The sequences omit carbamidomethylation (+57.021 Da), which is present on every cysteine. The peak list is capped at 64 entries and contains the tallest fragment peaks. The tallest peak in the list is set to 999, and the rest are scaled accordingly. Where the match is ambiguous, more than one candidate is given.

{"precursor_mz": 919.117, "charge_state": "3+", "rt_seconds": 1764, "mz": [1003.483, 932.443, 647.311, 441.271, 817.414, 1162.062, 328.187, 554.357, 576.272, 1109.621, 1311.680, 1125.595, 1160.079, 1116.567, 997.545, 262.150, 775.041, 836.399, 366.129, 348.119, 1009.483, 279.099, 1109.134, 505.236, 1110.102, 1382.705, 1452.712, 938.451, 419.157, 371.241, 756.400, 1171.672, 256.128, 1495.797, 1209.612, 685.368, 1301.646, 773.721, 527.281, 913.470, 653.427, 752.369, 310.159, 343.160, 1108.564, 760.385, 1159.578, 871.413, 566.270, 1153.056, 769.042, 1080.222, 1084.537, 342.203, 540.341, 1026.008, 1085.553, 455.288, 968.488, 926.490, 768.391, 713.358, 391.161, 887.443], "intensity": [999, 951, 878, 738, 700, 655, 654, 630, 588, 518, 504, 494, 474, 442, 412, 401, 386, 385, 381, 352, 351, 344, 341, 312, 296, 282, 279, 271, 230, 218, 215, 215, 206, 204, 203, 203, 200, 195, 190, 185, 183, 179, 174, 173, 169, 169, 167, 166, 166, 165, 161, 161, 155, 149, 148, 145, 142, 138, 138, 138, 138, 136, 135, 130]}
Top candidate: VDILIVDDNSPDGTGQLADGLAAQDSR
Conf.: 0.99
Also possible: -
Formula: C114H187N33O46
Share of listed intensity explained: 44%
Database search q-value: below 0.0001
Protein's organism: Myxococcus xanthus
Observed mass: 2754.329 Da
Stretches of unproven order: V1-I3, D7-S10, P11-T14, G15-Q16, Q24-D25, S26-R27
Interpreted peaks:
1003.483,y10
932.443,y9
647.311,y6
441.271,b4
817.414,y8
328.187,b3
554.357,b5
576.272,y5
1116.567,y11
262.150,y2
836.399,y17++
505.236,y4
1301.646,y13
653.427,b6
760.385,y7
871.413,y18-NH3++
1084.537,b10
342.203,internal DIL
455.288,internal DILI
Likely also present: ADGVLAWQAQLEANPVR (2+, m/z 919.48): b4 343.160, y3 371.241, b6 527.281, b7 713.358, y9 997.545, y10 1125.595, y11 1311.680, y13 1495.797

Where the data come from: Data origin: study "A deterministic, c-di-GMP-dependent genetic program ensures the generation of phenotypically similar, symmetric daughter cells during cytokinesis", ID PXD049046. In terms of species, the sample is from Myxococcus xanthus. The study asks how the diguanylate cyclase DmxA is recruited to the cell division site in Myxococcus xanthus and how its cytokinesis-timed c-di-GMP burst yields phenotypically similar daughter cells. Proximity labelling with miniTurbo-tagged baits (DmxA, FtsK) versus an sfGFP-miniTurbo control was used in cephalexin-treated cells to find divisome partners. Conditions of this sample: material: cells; treatment: biotin 100 µM and cephalexin 35 µg/ml; time: 4 h; medium: 1% CTT liquid medium; extract: streptavidin enrichment of biotinylated proteins, on-bead tryptic digest. Protein digestion was performed with trypsin. Precursors were fragmented using HCD; instrument: Orbitrap Exploris 480.